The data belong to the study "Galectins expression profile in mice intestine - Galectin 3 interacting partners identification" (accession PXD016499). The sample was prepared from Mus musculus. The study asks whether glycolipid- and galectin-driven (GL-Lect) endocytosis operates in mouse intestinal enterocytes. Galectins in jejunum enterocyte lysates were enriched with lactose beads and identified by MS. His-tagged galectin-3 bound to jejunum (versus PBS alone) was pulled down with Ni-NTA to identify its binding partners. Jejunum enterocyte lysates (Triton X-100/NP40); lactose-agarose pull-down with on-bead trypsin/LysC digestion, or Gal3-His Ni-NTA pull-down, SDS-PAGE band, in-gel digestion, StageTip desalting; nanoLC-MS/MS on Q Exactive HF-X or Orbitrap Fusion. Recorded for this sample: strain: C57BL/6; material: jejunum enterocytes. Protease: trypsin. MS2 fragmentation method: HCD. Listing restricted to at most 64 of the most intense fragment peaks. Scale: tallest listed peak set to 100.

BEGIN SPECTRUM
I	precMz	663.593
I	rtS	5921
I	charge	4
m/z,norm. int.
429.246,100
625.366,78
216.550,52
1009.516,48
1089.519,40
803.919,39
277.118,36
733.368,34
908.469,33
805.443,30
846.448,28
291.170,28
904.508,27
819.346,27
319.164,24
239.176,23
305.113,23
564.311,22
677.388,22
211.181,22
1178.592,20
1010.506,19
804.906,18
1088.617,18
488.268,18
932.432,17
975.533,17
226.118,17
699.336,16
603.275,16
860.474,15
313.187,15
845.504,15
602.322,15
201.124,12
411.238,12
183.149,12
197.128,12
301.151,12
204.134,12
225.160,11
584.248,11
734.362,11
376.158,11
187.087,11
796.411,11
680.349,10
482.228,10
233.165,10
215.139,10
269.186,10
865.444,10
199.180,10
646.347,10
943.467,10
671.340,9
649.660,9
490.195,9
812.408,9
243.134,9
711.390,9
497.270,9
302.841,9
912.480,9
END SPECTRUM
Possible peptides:
1) IDM[+15.9949]NLTDLLGELQRDPWPVPQGK [0.90]
Modified residues: oxidation on M3
Calculated monoisotopic mass: 2650.3425 Da
Explained intensity: 28%
From protein: Protein transport protein Sec23A (Sec23a, Q01405)
Protein positions: 236-258
Species: Mus musculus
Observed mass: 2650.343 Da
Residues the ladder does not order: I1-M3, T6-D7, G10-W17, P18-V19, P20-Q21, G22-K23
Fragment assignments: a2 = 201.124, y2 = 204.134, y6++ = 313.187, b3 = 376.158, y4-H2O = 411.238, y4 = 429.246, b4 = 490.195, b5 = 603.275, y6 = 625.366, y14++ = 803.919, b7 = 819.346, y15++ = 860.474, b8 = 932.432